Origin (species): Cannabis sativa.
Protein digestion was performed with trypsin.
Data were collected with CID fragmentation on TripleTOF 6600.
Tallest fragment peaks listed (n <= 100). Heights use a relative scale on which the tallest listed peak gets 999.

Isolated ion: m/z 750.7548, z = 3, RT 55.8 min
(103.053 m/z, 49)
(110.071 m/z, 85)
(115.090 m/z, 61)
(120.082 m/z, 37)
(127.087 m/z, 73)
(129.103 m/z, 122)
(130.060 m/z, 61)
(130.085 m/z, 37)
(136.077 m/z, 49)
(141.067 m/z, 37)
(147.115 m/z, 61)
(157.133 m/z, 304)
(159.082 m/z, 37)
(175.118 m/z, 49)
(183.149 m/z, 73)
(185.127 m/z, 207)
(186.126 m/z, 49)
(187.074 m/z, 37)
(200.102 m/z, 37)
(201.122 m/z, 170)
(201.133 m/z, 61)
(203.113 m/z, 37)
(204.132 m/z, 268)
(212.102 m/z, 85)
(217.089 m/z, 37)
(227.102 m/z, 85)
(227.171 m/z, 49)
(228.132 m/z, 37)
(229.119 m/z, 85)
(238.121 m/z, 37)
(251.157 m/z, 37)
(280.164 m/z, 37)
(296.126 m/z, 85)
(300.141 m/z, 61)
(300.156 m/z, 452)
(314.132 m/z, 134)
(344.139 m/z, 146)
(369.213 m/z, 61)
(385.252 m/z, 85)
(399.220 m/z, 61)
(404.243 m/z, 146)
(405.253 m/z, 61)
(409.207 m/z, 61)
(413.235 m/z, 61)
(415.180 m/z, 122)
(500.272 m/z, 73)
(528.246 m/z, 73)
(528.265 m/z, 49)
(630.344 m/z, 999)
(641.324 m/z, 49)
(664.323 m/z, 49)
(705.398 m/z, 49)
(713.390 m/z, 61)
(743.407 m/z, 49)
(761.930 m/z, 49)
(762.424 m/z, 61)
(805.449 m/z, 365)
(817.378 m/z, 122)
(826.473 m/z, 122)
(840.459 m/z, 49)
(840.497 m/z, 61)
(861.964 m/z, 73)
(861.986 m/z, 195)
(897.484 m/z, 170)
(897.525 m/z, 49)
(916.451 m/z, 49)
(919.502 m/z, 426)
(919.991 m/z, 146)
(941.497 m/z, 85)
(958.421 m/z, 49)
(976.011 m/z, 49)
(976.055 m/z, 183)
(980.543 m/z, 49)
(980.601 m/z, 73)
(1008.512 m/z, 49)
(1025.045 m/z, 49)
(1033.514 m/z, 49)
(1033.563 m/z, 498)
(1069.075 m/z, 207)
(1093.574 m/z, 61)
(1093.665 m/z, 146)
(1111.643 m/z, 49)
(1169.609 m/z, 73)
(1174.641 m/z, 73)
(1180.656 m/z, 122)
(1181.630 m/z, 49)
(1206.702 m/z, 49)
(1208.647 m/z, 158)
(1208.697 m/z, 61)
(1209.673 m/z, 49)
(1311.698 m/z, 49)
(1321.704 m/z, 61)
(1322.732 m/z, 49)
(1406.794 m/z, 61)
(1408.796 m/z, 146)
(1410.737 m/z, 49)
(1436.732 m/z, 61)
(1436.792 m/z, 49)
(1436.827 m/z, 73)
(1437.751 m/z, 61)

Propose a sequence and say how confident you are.
LADLDLSLNRLEGPIPESLGK (firm)

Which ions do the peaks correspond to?
129.103 -> y1-H2O, 130.085 -> y1-NH3, 147.115 -> y1, 157.133 -> a2, 185.127 -> b2, 201.122 -> internal LS, 204.132 -> y2, 227.102 -> internal PE, 228.132 -> internal LN, 229.119 -> internal DL, 300.156 -> b3, 314.132 -> internal PES, 404.243 -> y4, 413.235 -> b4, 415.180 -> internal ADLD, 500.272 -> a5, 528.265 -> b5, 630.344 -> y6, 705.398 -> y13++, 761.930 -> y14++, 805.449 -> y15++, 840.497 -> y8, 861.986 -> y16++, 919.502 -> y17++, 976.055 -> y18++, 1025.045 -> y19-NH3++, 1033.563 -> y19++, 1069.075 -> y20++, 1206.702 -> b11-H2O, 1410.737 -> b13